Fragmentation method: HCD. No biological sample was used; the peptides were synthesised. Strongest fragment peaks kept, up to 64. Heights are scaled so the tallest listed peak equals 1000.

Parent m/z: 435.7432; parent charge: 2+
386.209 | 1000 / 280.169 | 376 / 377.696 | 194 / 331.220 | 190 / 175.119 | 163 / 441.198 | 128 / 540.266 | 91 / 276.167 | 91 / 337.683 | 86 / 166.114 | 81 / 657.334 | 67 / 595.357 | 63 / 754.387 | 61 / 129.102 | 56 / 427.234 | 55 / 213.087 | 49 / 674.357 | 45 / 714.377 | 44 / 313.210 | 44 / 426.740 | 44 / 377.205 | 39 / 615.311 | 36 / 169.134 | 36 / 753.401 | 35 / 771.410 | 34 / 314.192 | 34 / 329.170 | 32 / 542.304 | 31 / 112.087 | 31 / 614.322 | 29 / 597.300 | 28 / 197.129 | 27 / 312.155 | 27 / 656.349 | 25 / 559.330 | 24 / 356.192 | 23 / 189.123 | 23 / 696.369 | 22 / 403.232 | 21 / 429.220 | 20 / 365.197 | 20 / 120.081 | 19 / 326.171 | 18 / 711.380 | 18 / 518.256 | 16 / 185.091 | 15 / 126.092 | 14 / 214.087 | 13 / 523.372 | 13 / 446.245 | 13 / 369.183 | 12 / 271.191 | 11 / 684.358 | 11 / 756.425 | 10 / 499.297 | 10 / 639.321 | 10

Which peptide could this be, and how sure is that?
VPDLDRR, confident, 99%

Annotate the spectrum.
m/z 386.21: y6(2+)
m/z 280.17: y4(2+)
m/z 377.70: y6-NH3(2+)
m/z 331.22: y2
m/z 175.12: y1
m/z 441.20: int(PDLD)
m/z 540.27: b5
m/z 337.68: y5(2+)
m/z 657.33: y5-NH3
m/z 754.39: y6-NH3
m/z 427.23: precursor-NH3(2+)
m/z 213.09: int(PD)
m/z 674.36: y5
m/z 313.21: y2-H2O
m/z 426.74: precursor-H2O(2+)
m/z 377.21: y6-H2O(2+)
m/z 169.13: a2
m/z 753.40: y6-H2O
m/z 771.41: y6
m/z 314.19: y2-NH3
m/z 329.17: y5-NH3(2+)
m/z 542.30: y4-NH3
m/z 112.09: imm(R-NH3)
m/z 597.30: int(PDLDR)
m/z 197.13: b2
m/z 312.16: b3
m/z 656.35: y5-H2O
m/z 559.33: y4
m/z 696.37: b6
m/z 429.22: y3-NH3
m/z 326.17: int(PDL)
m/z 185.09: int(PD-CO)
m/z 214.09: int(PD)+i
m/z 446.25: y3

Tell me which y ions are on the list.
y1, y2, y3, y4, y5 and y6.

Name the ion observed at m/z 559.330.
It is y4 at m/z 559.330: the last 4 residues (LDRR), charge 1+.

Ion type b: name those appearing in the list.
b2, b3, b5 and b6.

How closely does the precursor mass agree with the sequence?
Error -0.1 ppm vs. calculated m/z 435.7432.